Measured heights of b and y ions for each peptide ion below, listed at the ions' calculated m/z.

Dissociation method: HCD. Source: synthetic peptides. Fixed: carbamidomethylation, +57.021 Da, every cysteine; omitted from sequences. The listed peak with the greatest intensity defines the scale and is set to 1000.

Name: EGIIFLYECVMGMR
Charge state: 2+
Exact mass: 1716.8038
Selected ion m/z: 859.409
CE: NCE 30
       M/Z    rel_int        ion
   175.119         80         y1
   187.071        200         b2
   300.155        570         b3
   363.181        160         y3
   413.239        110         b4
   494.221        120         y4
   560.308        140         b5
   593.290         60         y5
   673.392         50         b6
   753.320        250         y6
   882.363        410         y7
  1045.426       1000         y8
  1158.510        750         y9
  1305.579        920        y10
  1418.663        190        y11
END

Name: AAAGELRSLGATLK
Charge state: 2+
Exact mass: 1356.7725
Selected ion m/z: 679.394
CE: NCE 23
       M/Z    rel_int        ion
   143.081        160         b2
   147.113       1000         y1
   214.119        120         b3
   260.197        720         y2
   271.140         50         b4
   361.245        360         y3
   400.183        120         b5
   432.282        150         y4
   479.806        260       y9²⁺
   489.303        270         y5
   499.275        100      b11²⁺
   549.799        500      b12²⁺
   572.838        210      y11²⁺
   606.341        190      b13²⁺
   608.356        560      y12²⁺
   643.875        170      y13²⁺
   669.368        140         b7
   689.419        160         y7
   869.484        210         b9
   958.604        110         y9
   997.543        270        b11
  1098.590        490        b12
  1211.674        720        b13
END

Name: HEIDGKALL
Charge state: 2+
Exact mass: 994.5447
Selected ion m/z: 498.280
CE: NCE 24
       M/Z    rel_int        ion
   132.102        100         y1
   245.186        160         y2
   267.109        480         b2
   316.223         30         y3
   340.672         40       b6²⁺
   376.190        210       b7²⁺
   380.193         90         b3
   432.732       1000       b8²⁺
   495.220        110         b4
   501.340        100         y5
   552.241         40         b5
   616.366        110         y6
   680.336        220         b6
   729.451        450         y7
   751.373        170         b7
   858.493        210         y8
END

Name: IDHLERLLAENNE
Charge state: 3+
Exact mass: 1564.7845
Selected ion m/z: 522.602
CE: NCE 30
       M/Z    rel_int        ion
   148.060        460         y1
   229.118         50         b2
   240.134         70       b4²⁺
   262.103         70         y2
   366.177        220         b3
   382.706        220       b6²⁺
   439.248        510       b7²⁺
   479.261         90         b4
   495.790        690       b8²⁺
   531.309       1000       b9²⁺
   595.830        730      b10²⁺
   608.304         20         b5
   652.852        430      b11²⁺
   709.873        100      b12²⁺
   764.405         50         b6
   877.489        140         b7
   990.573        120         b8
  1061.610         60         b9
  1190.653         50        b10
END

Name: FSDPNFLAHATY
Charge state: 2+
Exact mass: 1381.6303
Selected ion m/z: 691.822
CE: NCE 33
       M/Z    rel_int        ion
   182.081        500         y1
   235.108        500         b2
   283.129        300         y2
   350.135        380         b3
   354.166         50         y3
   447.187         40         b4
   491.225        700         y4
   517.259        630       y9²⁺
   561.230        110         b5
   562.262        480         y5
   574.772         50      y10²⁺
   675.346        370         y6
   708.299         90         b6
   822.414        320         y7
   892.420         50         b8
   936.457        290         y8
  1033.510       1000         y9
  1148.537        180        y10
  1235.569        110        y11
END

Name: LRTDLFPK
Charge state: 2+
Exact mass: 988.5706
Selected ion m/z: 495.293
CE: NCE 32
       M/Z    rel_int        ion
   147.113        160         y1
   244.166        940         y2
   270.192         20         b2
   391.234         50         y3
   486.267        360         b4
   504.318         70         y4
   599.351        380         b5
   720.393         20         y6
   746.420       1000         b6
END

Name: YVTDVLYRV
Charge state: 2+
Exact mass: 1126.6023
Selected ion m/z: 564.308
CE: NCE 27
       M/Z    rel_int        ion
   263.139        280         b2
   274.187         30         y2
   364.187         30         b3
   433.243         20       y7²⁺
   437.251         80         y3
   479.214         50         b4
   550.335        150         y4
   578.282         20         b5
   649.403        130         y5
   764.430        130         y6
   865.478       1000         y7
   964.546         50         y8
END

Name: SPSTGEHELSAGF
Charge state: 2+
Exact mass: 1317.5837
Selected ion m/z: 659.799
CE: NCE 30
       M/Z    rel_int        ion
   166.086        710         y1
   185.092        340         b2
   223.108       1000         y2
   272.124         50         b3
   294.145        150         y3
   381.177        130         y4
   413.172        140       b8²⁺
   430.193         60         b5
   469.714        150       b9²⁺
   513.230        170      b10²⁺
   548.749        100      b11²⁺
   559.236         70         b6
   577.260        140      b12²⁺
   616.283        160      y12²⁺
   623.304         60         y6
   696.295         60         b7
   760.362         90         y7
   825.337        290         b8
   938.421        300         b9
   946.427        100         y9
  1025.453        210        b10
  1047.474        130        y10
  1096.491        150        b11
  1134.506        190        y11
  1153.512        250        b12
END

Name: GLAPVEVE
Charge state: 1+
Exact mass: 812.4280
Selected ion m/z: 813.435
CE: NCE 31
       M/Z    rel_int        ion
   148.060        200         y1
   171.113         90         b2
   242.150        180         b3
   247.129         80         y2
   339.203        160         b4
   376.171        180         y3
   438.271        110         b5
   475.240         50         y4
   567.314        200         b6
   572.293       1000         y5
   643.330        150         y6
   666.382        130         b7
END

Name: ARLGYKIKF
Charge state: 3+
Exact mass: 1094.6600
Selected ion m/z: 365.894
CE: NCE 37
       M/Z    rel_int        ion
   166.086        391         y1
   228.146        689         b2
   294.181        563         y2
   341.230        149         b3
   398.251       1000         b4
   401.750        126       b7²⁺
   407.265         92         y3
   535.360         69         y4
   561.314        391         b5
   689.409        782         b6
   802.493         34         b7
END